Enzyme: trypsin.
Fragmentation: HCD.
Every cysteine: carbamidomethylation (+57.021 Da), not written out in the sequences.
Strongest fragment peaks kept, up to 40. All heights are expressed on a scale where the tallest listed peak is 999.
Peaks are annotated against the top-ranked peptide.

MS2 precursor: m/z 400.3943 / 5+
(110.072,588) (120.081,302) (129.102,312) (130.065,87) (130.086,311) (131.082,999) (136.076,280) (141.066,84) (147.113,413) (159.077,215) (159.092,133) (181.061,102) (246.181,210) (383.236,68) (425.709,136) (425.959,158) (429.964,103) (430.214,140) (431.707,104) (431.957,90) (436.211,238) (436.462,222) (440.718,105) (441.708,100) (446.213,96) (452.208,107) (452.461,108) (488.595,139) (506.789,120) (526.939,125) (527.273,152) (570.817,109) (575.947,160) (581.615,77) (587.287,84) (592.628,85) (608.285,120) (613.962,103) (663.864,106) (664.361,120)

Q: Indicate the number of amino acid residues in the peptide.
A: The peptide has 16 residues.

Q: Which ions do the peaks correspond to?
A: H immonium 110.072 | F immonium 120.081 | y1-18 129.102 | y1-17 130.086 | a2 131.082 | b2-18 141.066 | y1 147.113 | b2 159.077 | W immonium 159.092 | y2 246.181 | y3 383.236 | int. HWQ 452.208 | y11(3+) 488.595 | y8(2+) 506.789 | y12(3+) 526.939 | y12(3+) iso1 527.273 | y9(2+) 570.817 | y13(3+) 575.947 | y14(3+) 613.962 | y10(2+) 663.864 | y10(2+) iso1 664.361

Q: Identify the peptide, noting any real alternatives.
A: SANM(ox)DHWQQRFPTHVK
Chance of being right: 99%